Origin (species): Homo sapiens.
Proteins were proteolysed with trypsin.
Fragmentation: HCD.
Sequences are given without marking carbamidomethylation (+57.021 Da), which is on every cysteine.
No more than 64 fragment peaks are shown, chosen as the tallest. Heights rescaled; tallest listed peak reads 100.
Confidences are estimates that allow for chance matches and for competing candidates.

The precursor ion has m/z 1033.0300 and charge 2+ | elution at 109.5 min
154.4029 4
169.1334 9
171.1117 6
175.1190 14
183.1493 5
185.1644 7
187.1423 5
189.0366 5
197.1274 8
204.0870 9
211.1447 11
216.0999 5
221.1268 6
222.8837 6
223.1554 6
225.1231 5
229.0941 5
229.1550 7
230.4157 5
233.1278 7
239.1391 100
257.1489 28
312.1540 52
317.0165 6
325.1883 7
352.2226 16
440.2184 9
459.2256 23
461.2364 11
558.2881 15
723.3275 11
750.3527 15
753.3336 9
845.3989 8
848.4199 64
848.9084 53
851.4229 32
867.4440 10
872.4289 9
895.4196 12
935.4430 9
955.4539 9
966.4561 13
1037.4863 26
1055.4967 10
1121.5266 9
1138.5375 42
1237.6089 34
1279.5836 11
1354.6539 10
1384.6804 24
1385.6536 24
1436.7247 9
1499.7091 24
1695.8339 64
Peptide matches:
#1 [+42.0106]-ITLPVDFVTADKFDENAK [99%]
Modified residues: acetylation on the N-terminus | Precursor mass error: +1.9 ppm | Source protein: Phosphoglycerate kinase 1 (PGK1, P00558) | Protein positions: 280-297 | Taxon: Homo sapiens | Neutral mass: 2064.045 Da | Residues the ladder does not order: I1-T2, P4-V5, F13-D14, N16-K18
Fragment annotation: 461.2364 is y4; 723.3275 is y6; 851.4229 is y7; 966.4561 is y8; 1037.4863 is y9; 1138.5375 is y10; 1237.6089 is y11; 1384.6804 is y12; 1499.7091 is y13; 750.3527 is y13++; 1695.8339 is y15; 848.4199 is y15++; 257.1489 is b2; 867.4440 is b15++; 1121.5266 is y10-NH3; 239.1391 is b2-H2O; 352.2226 is b3-H2O; 229.1550 is a2; 169.1334 is internal PV-CO; 183.1493 is internal LP-CO; 197.1274 is internal PV; 211.1447 is internal LP; 312.1540 is internal PVD; 459.2256 is internal PVDF